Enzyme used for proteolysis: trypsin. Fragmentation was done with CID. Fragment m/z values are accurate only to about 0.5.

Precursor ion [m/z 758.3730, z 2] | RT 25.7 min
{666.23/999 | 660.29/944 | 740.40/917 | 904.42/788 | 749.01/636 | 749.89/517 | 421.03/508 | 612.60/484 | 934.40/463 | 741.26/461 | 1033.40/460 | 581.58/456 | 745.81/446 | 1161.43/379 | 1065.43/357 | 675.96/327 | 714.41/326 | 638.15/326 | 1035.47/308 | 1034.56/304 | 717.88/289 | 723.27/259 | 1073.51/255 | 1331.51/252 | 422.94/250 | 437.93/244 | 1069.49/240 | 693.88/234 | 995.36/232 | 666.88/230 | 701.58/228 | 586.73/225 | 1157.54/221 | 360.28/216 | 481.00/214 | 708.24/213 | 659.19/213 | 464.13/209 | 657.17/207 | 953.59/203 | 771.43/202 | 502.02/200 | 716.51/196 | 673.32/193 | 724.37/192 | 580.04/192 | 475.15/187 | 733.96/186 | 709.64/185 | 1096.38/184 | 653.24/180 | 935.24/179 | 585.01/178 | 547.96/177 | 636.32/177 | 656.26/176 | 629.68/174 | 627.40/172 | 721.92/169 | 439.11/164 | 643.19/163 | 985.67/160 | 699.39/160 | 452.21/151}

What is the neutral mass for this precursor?
Evaluating 2 × (m/z − 1.00728) gives 1514.731 Da.

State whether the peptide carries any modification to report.
No, none to report.

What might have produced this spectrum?
ALGLQEEDGKDANR [99%]

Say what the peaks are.
360.28 y3 | 475.15 y4 | 581.58 y10 2+ | 638.15 y11 2+ | 643.19 y6-NH3 | 660.29 y6 | 666.23 y12 2+ | 723.27 b7-H2O or y13 2+ | 749.01 p-H2O 2+ | 904.42 y8 | 1033.40 y9 | 1034.56 y9 13C | 1161.43 y10 | 1331.51 y12

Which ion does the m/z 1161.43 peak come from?
m/z 1161.43 is y10: the last 10 residues (QEEDGKDANR), charge 1+.

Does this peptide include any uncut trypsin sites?
The sequence shows 1: after K10.